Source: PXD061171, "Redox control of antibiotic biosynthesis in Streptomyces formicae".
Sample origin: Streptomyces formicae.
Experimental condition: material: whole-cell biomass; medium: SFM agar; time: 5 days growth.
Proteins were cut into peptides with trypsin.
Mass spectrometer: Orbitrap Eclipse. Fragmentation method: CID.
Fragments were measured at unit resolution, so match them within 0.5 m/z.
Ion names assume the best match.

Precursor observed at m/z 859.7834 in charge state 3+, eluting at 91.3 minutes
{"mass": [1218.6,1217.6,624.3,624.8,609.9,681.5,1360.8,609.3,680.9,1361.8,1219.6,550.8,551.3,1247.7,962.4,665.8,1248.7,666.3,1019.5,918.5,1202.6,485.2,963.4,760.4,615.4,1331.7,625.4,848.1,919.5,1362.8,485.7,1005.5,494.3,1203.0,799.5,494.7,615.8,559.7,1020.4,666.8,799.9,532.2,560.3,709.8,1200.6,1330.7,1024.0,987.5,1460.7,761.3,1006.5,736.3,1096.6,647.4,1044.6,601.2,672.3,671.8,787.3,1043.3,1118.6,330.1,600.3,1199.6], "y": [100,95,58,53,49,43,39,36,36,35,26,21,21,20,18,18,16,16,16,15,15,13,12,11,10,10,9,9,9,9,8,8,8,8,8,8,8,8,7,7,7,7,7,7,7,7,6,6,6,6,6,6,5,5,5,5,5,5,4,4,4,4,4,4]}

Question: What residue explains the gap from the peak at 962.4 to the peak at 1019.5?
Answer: The gap equals 57.1 and corresponds to glycine (G), which has a residue mass of 57.0.

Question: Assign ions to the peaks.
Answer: 532.2 y4, 736.3 y6, 962.4 y8, 1019.5 y9, 1217.6 y11, 609.3 y11^2+, 1330.7 y12, 665.8 y12^2+, 647.4 b3, 760.4 b4, 918.5 b6, 1005.5 b7, 1118.6 b8, 1247.7 b9, 624.3 b9^2+, 1360.8 b10, 680.9 b10^2+, 1202.6 b20^2+, 1199.6 y11-H2O, 1200.6 y11-NH3, 600.3 y11-H2O^2+, 987.5 b7-H2O, 848.1 b14-H2O^2+, 761.3 b4 M+1, 919.5 b6 M+1, 963.4 y8 M+1, 1006.5 b7 M+1, 1020.4 y9 M+1, 1248.7 b9 M+1, 1361.8 b10 M+1

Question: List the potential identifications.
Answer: [TMTpro]-VDQLGTSLELPTGPEGFDEIR (confident)

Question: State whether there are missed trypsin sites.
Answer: Zero.

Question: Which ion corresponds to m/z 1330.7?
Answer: The ion at m/z 1330.7 is y12, corresponding to the last 12 residues (LPTGPEGFDEIR), charge 1+.